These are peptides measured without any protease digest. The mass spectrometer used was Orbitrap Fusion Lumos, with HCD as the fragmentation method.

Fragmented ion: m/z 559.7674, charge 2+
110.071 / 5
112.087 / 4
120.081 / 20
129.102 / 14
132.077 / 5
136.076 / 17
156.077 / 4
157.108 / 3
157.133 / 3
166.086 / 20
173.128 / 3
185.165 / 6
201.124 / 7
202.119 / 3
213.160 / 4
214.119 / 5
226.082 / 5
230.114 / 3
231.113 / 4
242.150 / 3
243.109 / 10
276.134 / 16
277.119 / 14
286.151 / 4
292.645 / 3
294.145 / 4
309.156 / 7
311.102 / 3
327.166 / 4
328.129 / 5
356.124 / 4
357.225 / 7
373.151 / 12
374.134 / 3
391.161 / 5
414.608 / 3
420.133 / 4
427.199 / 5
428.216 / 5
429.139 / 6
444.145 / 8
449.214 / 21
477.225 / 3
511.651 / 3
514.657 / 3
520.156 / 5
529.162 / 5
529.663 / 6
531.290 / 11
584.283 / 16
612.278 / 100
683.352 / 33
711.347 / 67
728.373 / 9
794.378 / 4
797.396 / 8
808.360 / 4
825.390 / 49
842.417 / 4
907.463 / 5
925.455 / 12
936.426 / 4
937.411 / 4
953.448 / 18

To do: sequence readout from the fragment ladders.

At charge 2+, a precursor m/z of 559.7674 gives a neutral mass of 1117.520 Da.

b-ion ladder, read starting at the N-terminus, from a single proton (1.007):
b2 286.151: +285.144 = possibly E + R, or V + W
b3 449.214: +163.063 = Y
b4 612.278: +163.064 = Y
b5 711.347: +99.069 = V
b6 825.390: +114.043 = N
b7 953.448: +128.058 = Q
Remainder from the last b ion to MH+ minus water: 147.07 = F

From these steps alone: <gap 285.144>YYVNQF.

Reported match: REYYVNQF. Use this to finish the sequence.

Gap 285.144 -> RE (285.144)
The peptide's calculated mass is 1117.519 Da.

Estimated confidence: 0.99
Ion assignments: 112.09: immonium R-NH3, 120.08: immonium F, 136.08: immonium Y, 166.09: y1, 214.12: int(VN), 243.11: int(NQ), 276.13: y2-H2O, 277.12: y2-NH3, 286.15: b2, 294.15: y2, 391.16: y3-NH3, 449.21: b3, 477.23: b7^2, 584.28: a4, 612.28: b4, 683.35: a5, 711.35: b5, 797.40: a6, 808.36: b6-NH3, 825.39: b6, 925.46: a7, 936.43: b7-NH3, 953.45: b7